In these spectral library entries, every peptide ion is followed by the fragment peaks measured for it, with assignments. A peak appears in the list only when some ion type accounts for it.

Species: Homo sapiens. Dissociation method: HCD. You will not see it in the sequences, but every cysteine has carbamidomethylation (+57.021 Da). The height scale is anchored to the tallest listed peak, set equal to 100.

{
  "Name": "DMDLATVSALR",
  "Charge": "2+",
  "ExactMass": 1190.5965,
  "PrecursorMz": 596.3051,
  "peaks": [[86.097, 40.70, "imm. L/I"], [88.040, 6.54, "a1"], [104.053, 6.79, "imm. M"], [157.134, 2.25, "int LA-CO"], [158.093, 2.03, "y1-NH3"], [159.076, 2.29, "int SA"], [159.113, 2.31, "int VS-CO"], [169.097, 2.65, "int VS-H2O"], [173.128, 5.14, "int TV-CO"], [175.119, 17.47, "y1"], [185.128, 2.43, "int LA"], [187.108, 3.76, "int VS"], [201.123, 16.00, "int TV"], [219.080, 73.44, "a2"], [229.065, 3.97, "b2-H2O"], [229.118, 11.21, "int DL"], [247.075, 43.53, "b2"], [271.175, 3.55, "y2-NH3"], [288.202, 3.52, "y2"], [300.155, 4.96, "int DLA"], [344.091, 4.85, "b3-H2O"], [350.211, 2.05, "y7-H2O²⁺"], [359.240, 6.69, "y3"], [360.159, 2.42, "int MDL"], [362.101, 92.04, "b3"], [429.246, 2.31, "y4-NH3"], [446.272, 25.56, "y4"], [447.191, 3.89, "a4"], [475.186, 7.86, "b4"], [545.341, 25.22, "y5"], [546.222, 3.10, "b5"], [646.388, 76.71, "y6"], [699.415, 9.17, "y7-H2O"], [717.425, 100.00, "y7"], [812.494, 3.32, "y8-H2O"], [830.509, 26.03, "y8"], [927.530, 5.26, "y9-H2O"], [945.537, 47.36, "y9"]]
}
Est. probability: 99%

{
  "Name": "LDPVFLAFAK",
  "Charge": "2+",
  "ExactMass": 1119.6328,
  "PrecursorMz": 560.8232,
  "peaks": [[120.081, 3.72, "imm. F"], [129.102, 5.53, "y1-H2O"], [130.086, 3.43, "y1-NH3"], [147.112, 5.87, "y1"], [169.133, 58.84, "int PV-CO"], [185.091, 1.81, "int DP-CO"], [197.128, 31.54, "int PV"], [201.123, 18.37, "a2"], [213.086, 1.82, "int DP"], [218.149, 7.82, "y2"], [229.118, 14.86, "b2"], [261.159, 3.11, "int FL"], [312.155, 2.54, "int DPV"], [326.169, 2.36, "b3"], [332.196, 8.69, "int FLA"], [344.195, 10.91, "int PVF"], [365.217, 11.71, "y3"], [403.233, 4.51, "int LAFA"], [425.234, 1.03, "b4"], [436.254, 14.97, "y4"], [446.767, 63.82, "y8²⁺"], [457.281, 4.25, "int PVFL"], [479.261, 2.46, "int FLAF"], [528.317, 8.37, "int PVFLA"], [549.338, 18.46, "y5"], [675.383, 6.56, "int PVFLAF"], [696.405, 100.00, "y6"], [795.474, 28.03, "y7"], [892.526, 38.45, "y8"], [1007.551, 5.09, "y9"]]
}
Est. probability: 99%

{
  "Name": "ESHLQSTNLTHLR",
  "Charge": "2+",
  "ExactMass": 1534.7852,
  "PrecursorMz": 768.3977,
  "peaks": [[101.071, 10.89, "imm. Q"], [102.055, 3.57, "a1"], [110.071, 80.49, "imm. H"], [175.118, 39.02, "y1"], [223.155, 15.96, "int HL-CO"], [225.098, 15.22, "int SH"], [251.149, 27.19, "int HL"], [288.201, 13.35, "y2"], [336.129, 83.33, "b3-H2O"], [338.181, 3.78, "int SHL"], [354.140, 100.00, "b3"], [425.262, 16.00, "y3"], [439.232, 13.16, "a4"], [449.214, 19.08, "b8²⁺"], [466.242, 6.49, "int SHLQ"], [467.225, 28.57, "b4"], [526.311, 17.45, "y4"], [577.273, 10.24, "b5-H2O"], [595.284, 16.65, "b5"], [639.397, 6.60, "y5"], [651.854, 7.10, "y11-NH3²⁺"], [660.361, 30.85, "y11²⁺"], [660.861, 31.35, "y11²⁺+i"], [664.303, 9.41, "b6-H2O"], [753.433, 14.01, "y6"], [759.392, 26.53, "p-H2O²⁺"], [759.894, 28.85, "p-NH3²⁺"], [837.446, 7.02, "y7-NH3"], [854.482, 22.16, "y7"], [941.513, 73.02, "y8"], [1051.557, 12.44, "y9-H2O"], [1052.547, 22.90, "y9-NH3"], [1069.573, 94.43, "y9"], [1182.656, 50.06, "y10"]]
}
Est. probability: 99%